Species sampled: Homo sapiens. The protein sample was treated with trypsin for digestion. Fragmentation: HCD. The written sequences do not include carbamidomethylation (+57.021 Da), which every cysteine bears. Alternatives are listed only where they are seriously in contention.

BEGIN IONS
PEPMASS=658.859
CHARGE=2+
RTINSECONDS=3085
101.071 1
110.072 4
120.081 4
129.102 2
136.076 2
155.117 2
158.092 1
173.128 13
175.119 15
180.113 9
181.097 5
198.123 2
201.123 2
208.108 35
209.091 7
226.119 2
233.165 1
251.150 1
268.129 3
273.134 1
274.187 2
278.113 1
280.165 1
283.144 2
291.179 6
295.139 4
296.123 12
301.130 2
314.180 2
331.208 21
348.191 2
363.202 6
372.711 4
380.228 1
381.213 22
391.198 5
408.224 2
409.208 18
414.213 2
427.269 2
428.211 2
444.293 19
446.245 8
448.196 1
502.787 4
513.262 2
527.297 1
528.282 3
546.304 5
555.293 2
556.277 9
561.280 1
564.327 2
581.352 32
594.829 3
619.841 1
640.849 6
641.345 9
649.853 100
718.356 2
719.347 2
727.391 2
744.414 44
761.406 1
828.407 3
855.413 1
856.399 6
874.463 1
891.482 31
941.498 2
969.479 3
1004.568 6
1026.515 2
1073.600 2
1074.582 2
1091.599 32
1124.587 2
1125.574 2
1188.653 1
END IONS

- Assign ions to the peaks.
  175.119 [y1 +R]; 274.187 [y2 +V]; 331.208 [y3 +G]; 444.293 [y4 +L]; 581.352 [y5 +H]; 291.179 [y5^2]; 744.414 [y6 +Y]; 372.711 [y6^2]; 891.482 [y7 +F]; 446.245 [y7^2]; 1004.568 [y8 +L]; 502.787 [y8^2]; 1091.599 [y9 +S]; 546.304 [y9^2]; 1188.653 [y10 +P]; 594.829 [y10^2]; 226.119 [b2 +QP]; 158.092 [y1-NH3]; 314.180 [y3-NH3]; 427.269 [y4-NH3]; 564.327 [y5-NH3]; 727.391 [y6-NH3]; 874.463 [y7-NH3]; 1074.582 [y9-NH3]; 208.108 [b2-H2O]; 209.091 [b2-NH3]; 295.139 [b3-H2O]; 296.123 [b3-NH3]; 408.224 [b4-H2O]; 409.208 [b4-NH3]; 555.293 [b5-H2O]; 556.277 [b5-NH3]; 718.356 [b6-H2O]; 719.347 [b6-NH3]; 855.413 [b7-H2O]; 856.399 [b7-NH3]; 428.211 [b7-H2O^2]; 969.479 [b8-NH3]; 513.262 [b9-H2O^2]; 1124.587 [b10-H2O]; 1125.574 [b10-NH3]; 101.071 [a1]; 198.123 [a2]; 649.853 [parent-H2O^2]; 173.128 [internal SL-CO]; 201.123 [internal SL]; 251.150 [internal HL]; 273.134 [internal YH-CO]; 301.130 [internal YH]; 348.191 [internal SLF]; 414.213 [internal YHL]; 448.196 [internal FYH]; 561.280 [internal LFYH]; 110.072 [immonium H]; 120.081 [immonium F]; 136.076 [immonium Y]

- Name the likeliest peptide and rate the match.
  QPSLFYHLGVR [99%]

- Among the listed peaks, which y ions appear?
  y1, y2, y3, y4, y5, y6, y7, y8, y9 and y10.

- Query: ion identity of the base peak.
  The peak at m/z 649.853 is parent-H2O^2: the whole peptide after loss of water.

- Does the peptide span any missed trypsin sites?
  Zero.